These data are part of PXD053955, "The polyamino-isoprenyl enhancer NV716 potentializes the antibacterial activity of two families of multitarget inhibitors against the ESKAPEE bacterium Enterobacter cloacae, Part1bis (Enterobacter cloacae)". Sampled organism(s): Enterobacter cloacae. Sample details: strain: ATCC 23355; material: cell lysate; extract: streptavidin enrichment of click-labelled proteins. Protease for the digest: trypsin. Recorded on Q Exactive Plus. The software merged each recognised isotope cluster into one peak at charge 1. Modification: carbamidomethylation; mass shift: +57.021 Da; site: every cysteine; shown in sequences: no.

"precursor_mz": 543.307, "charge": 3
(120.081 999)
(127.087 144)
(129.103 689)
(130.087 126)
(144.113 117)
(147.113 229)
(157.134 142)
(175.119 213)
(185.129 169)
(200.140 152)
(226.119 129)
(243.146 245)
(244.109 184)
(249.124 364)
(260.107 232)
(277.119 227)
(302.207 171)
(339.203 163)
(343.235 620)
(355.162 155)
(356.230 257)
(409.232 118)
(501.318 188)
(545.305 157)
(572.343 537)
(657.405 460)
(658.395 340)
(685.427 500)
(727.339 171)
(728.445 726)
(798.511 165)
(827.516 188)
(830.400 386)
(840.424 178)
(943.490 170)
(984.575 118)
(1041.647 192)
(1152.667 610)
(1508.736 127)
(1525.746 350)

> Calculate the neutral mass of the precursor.
1626.899 Da, which is the difference m/z − 1.00728 multiplied by 3.

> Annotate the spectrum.
- y1+ +K, 147.113
- y3+ +PV, 343.235
- y5+ +TQ, 572.343
- y6+ +L, 685.427
- y7+ +L, 798.511
- y9+ +GE, 984.575
- y11+ +PA, 1152.667
- b2+ +FE, 277.119
- b8+, 830.400
- b9+ +L, 943.490
- y1-H2O+, 129.103
- y1-NH3+, 130.087
- a2+, 249.124
- internal AK, 200.140
- internal QP, 226.119
- internal PAGE, 355.162
- imm F, 120.081

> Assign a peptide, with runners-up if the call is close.
FEAKPAGELLTQPVK
Conf.: almost certain
Could also be: none found

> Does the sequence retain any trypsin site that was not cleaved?
No missed cleavages.